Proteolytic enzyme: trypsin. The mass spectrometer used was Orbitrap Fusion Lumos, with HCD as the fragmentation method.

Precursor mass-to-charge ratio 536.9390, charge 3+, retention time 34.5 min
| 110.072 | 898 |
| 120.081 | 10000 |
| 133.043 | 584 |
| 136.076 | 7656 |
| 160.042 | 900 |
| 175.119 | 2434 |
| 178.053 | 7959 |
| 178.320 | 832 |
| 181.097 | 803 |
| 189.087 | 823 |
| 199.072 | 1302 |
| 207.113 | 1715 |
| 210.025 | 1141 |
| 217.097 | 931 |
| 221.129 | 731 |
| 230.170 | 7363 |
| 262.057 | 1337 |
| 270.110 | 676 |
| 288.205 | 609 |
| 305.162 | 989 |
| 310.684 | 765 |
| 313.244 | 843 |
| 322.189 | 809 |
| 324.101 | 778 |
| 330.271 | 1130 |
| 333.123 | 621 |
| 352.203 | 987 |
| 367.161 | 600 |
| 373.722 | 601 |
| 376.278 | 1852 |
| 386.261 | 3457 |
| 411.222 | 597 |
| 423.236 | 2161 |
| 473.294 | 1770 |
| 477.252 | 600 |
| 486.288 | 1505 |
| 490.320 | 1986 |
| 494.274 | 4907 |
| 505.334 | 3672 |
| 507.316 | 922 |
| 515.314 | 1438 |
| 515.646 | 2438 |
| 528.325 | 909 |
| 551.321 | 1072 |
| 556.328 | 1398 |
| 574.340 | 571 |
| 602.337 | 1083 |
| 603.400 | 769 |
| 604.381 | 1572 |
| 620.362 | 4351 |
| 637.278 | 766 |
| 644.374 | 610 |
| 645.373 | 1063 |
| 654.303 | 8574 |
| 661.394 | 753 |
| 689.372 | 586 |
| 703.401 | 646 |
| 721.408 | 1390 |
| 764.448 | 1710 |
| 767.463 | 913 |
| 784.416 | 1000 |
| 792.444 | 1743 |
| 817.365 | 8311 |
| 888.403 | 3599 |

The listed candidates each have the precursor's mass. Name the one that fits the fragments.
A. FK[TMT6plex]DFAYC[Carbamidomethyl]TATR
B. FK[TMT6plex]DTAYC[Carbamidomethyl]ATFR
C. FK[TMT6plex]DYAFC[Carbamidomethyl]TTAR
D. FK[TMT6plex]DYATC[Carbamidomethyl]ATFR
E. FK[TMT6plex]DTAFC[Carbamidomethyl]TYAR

Candidate B.

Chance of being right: 99%
Assignments:
imm F	120.081
imm C(cam)	133.043
imm Y	136.076
y1	175.119
whole tag	230.170
y2-NH3	305.162
b3++	310.684
y2	322.189
YC[Carbamidomethyl] internal	324.101
C[Carbamidomethyl]AT internal	333.123
b4-H2O++	352.203
y3	423.236
K[TMT6plex]D internal	473.294
y4	494.274
b2	505.334
K[TMT6plex]DT-H2O internal	556.328
K[TMT6plex]DT internal	574.340
b3	620.362
y5-NH3	637.278
K[TMT6plex]DTA internal	645.373
y5	654.303
b4-H2O	703.401
b4	721.408
a5	764.448
b5	792.444
y6	817.365
y7	888.403